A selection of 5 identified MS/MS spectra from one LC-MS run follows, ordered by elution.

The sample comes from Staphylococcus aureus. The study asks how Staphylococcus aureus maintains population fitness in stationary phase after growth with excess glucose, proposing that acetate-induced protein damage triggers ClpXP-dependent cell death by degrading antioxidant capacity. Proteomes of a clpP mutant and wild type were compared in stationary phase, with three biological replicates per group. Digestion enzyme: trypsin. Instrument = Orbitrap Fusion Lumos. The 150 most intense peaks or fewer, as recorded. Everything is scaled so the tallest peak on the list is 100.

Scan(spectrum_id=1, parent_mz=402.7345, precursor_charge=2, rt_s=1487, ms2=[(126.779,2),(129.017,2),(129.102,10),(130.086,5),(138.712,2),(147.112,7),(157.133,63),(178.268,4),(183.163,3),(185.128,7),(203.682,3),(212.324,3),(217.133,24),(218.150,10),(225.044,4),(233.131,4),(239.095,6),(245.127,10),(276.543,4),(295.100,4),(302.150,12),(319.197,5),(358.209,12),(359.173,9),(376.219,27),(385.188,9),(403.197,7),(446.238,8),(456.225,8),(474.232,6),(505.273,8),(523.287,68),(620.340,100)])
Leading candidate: AIPFGTAK
Probability correct: 99%
Could also be: -
Fragment ions: 620.340 -> y6, 523.287 -> y5, 157.133 -> a2, 376.219 -> y4, 217.133 -> internal PF-CO, 302.150 -> internal PFG, 358.209 -> y4-H2O, 245.127 -> internal PF, 129.102 -> y1-H2O, 218.150 -> y2, 505.273 -> y5-H2O, 185.128 -> b2, 147.112 -> y1, 403.197 -> internal PFGT, 474.232 -> internal PFGTA, 319.197 -> y3, 130.086 -> y1-NH3

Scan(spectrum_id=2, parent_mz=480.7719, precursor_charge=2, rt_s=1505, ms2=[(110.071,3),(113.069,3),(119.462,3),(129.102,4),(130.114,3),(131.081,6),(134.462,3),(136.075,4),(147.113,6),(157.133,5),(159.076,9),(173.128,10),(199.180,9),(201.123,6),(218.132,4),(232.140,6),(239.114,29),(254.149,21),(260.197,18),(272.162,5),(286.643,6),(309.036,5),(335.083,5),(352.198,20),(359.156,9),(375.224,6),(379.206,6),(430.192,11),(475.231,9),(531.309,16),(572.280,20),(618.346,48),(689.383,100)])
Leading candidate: ASIASGVDIK
Probability correct: 99%
Could also be: -
Fragment ions: 689.383 -> y7, 618.346 -> y6, 254.149 -> b3-H2O, 260.197 -> y2, 531.309 -> y5, 173.128 -> internal SI-CO, 359.156 -> internal SGVD, 159.076 -> b2, 147.113 -> y1, 375.224 -> y3, 201.123 -> internal SI, 131.081 -> a2, 272.162 -> b3, 129.102 -> y1-H2O

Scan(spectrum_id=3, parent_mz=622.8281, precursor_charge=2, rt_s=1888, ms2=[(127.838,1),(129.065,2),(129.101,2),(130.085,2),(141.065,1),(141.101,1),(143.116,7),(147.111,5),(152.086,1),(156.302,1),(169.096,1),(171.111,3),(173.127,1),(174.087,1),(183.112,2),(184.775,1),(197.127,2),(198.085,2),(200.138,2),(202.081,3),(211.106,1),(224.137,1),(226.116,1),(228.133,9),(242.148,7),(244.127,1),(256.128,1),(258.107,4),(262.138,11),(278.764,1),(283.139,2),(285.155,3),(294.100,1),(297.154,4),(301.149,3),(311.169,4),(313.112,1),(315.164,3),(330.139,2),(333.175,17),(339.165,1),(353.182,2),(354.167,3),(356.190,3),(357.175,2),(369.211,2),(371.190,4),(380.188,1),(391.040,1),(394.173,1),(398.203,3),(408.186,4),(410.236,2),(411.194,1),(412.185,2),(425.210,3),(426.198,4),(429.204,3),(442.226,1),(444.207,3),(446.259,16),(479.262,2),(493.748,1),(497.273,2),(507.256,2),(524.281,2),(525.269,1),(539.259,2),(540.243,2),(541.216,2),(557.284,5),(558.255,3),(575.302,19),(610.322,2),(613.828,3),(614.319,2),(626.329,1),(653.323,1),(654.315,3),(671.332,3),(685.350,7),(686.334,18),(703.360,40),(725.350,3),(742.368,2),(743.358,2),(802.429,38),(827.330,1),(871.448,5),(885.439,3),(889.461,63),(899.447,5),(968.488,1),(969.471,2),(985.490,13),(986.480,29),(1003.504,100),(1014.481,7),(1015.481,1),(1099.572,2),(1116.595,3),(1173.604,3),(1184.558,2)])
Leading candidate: AGINSVQELADK
Probability correct: 99%
Could also be: -
Fragment ions: 1003.504 -> y9, 889.461 -> y8, 703.360 -> y6, 802.429 -> y7, 986.480 -> y9-NH3, 575.302 -> y5, 686.334 -> y6-NH3, 333.175 -> y3, 446.259 -> y4, 985.490 -> y9-H2O, 262.138 -> y2, 228.133 -> internal IN, 242.148 -> b3, 143.116 -> internal GI-CO, 685.350 -> y6-H2O, 871.448 -> y8-H2O, 557.284 -> y5-H2O, 147.111 -> y1, 258.107 -> internal QE, 426.198 -> b5-NH3, 371.190 -> internal QEL, 171.111 -> internal GI, 356.190 -> b4, 1116.595 -> y10, 301.149 -> internal NSV, 285.155 -> internal GIN, 202.081 -> internal NS, 444.207 -> internal SVQE, 1173.604 -> y11, 315.164 -> y3-H2O, 429.204 -> internal NSVQ, 425.210 -> b5-H2O, 613.828 -> parent-H2O++, 129.101 -> y1-H2O, 200.138 -> internal IN-CO, 129.065 -> b2, 283.139 -> internal NSV-H2O, 357.175 -> internal VQE, 614.319 -> parent-NH3++, 524.281 -> b6-H2O, 1099.572 -> y10-NH3, 130.085 -> y1-NH3, 353.182 -> internal QEL-H2O, 525.269 -> b6-NH3, 442.226 -> internal QELA, 653.323 -> b7-NH3, 339.165 -> b4-NH3, 174.087 -> internal NS-CO, 224.137 -> b3-H2O, 244.127 -> y2-H2O, 493.748 -> y9-NH3++

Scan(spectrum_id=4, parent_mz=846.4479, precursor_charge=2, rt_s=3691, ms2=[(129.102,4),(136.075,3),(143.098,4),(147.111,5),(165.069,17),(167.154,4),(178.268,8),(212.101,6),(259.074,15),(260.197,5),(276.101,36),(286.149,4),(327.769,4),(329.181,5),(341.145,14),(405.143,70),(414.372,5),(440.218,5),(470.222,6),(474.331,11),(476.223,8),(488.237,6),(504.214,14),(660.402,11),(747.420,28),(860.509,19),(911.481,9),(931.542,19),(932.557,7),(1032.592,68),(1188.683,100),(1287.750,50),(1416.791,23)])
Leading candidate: M(ox)QEVGVTAISGETIIK
Probability correct: 99%
Could also be: -
Fragment ions: 1188.683 -> y12, 405.143 -> b3, 1032.592 -> y10, 1287.750 -> y13, 276.101 -> b2, 747.420 -> y7, 1416.791 -> y14, 931.542 -> y9, 860.509 -> y8, 259.074 -> b2-NH3, 341.145 -> b3-CH4SO, 504.214 -> b4, 474.331 -> y4, 212.101 -> b2-CH4SO, 329.181 -> internal GVTA, 147.111 -> y1, 260.197 -> y2, 129.102 -> y1-H2O

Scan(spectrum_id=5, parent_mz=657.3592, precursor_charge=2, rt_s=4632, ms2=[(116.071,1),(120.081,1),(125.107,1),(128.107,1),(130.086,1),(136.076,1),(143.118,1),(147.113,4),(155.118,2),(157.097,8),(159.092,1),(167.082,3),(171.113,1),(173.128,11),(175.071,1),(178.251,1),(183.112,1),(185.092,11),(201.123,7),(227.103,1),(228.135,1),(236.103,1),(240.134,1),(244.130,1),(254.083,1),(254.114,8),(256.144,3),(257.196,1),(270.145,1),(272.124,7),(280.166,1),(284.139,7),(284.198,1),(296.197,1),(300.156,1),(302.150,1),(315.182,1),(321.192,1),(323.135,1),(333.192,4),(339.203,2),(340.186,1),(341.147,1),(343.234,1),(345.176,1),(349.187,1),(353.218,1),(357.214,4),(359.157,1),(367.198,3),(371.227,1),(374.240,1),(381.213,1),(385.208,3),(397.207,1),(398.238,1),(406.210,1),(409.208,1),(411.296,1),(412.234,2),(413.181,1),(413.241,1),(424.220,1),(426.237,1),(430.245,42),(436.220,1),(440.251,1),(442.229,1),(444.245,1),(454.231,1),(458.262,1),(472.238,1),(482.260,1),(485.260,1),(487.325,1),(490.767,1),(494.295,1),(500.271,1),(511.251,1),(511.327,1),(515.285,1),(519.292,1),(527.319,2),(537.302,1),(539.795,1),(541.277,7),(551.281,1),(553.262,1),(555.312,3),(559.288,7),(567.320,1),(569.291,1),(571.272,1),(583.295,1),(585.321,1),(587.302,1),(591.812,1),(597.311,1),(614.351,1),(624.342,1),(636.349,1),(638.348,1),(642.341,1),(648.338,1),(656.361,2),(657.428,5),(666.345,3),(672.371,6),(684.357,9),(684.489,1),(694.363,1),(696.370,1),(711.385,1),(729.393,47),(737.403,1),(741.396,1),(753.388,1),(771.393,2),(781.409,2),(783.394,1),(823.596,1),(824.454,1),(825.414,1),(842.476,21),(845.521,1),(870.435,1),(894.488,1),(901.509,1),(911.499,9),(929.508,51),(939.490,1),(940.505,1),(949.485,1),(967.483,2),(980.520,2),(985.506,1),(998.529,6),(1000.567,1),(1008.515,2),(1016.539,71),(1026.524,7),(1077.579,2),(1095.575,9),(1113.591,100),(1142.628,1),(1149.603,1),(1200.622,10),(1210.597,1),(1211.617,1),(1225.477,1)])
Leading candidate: LSPSSLGLEPWK
Probability correct: 99%
Could also be: -
Fragment ions: 1113.591 -> y10, 1016.539 -> y9, 929.508 -> y8, 729.393 -> y6, 430.245 -> y3, 842.476 -> y7, 173.128 -> a2, 185.092 -> internal SP, 1200.622 -> y11, 911.499 -> y8-H2O, 1095.575 -> y10-H2O, 157.097 -> internal SP-CO, 254.114 -> internal SPS-H2O, 559.288 -> y4, 541.277 -> y4-H2O, 201.123 -> b2, 284.139 -> internal PW, 272.124 -> internal SPS, 672.371 -> y5, 998.529 -> y9-H2O, 333.192 -> y2, 357.214 -> a4, 147.113 -> y1, 555.312 -> internal PSSLGL, 367.198 -> b4-H2O, 385.208 -> b4, 167.082 -> internal SP-H2O, 256.144 -> internal PW-CO, 412.234 -> y3-H2O, 442.229 -> internal PSSLG, 130.086 -> y1-NH3, 454.231 -> b5-H2O, 159.092 -> W immonium, 143.118 -> internal LG-CO, 711.385 -> y6-H2O, 171.113 -> internal LG, 183.112 -> b2-H2O, 280.166 -> b3-H2O, 397.207 -> internal GLEP, 444.245 -> a5, 413.241 -> internal LGLE, 284.198 -> internal LGL, 1149.603 -> b11-H2O, 472.238 -> b5, 300.156 -> internal GLE, 359.157 -> internal SPSS, 227.103 -> internal EP, 315.182 -> y2-H2O, 642.341 -> b7, 591.812 -> y11-H2O++, 340.186 -> internal LEP, 413.181 -> internal EPW, 345.176 -> internal SSLG, 175.071 -> internal SS, 585.321 -> b6, 371.227 -> internal SLGL, 614.351 -> a7